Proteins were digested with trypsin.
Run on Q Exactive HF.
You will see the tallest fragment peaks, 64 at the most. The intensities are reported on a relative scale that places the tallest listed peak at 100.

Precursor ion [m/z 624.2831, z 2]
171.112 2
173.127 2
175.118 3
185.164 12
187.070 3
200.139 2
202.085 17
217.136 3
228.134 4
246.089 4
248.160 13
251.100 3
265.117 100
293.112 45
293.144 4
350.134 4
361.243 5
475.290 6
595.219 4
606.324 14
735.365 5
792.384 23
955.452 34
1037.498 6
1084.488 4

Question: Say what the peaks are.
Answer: 248.160 is y2; 361.243 is y3; 475.290 is y4; 606.324 is y5; 735.365 is y6; 792.384 is y7; 955.452 is y8; 1084.488 is y9; 293.112 is b2; 265.117 is a2; 187.070 is internal GE; 200.139 is internal NI-28; 228.134 is internal NI; 246.089 is internal MN; 350.134 is internal EYG

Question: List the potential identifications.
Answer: YEYGEMNITK
Assignment confidence: 99%

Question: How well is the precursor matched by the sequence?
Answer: -1.9 ppm, based on a calculated m/z of 624.2843.

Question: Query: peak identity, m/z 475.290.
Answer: Identity of m/z 475.290: y4 - the last 4 residues (NITK), charge 1+.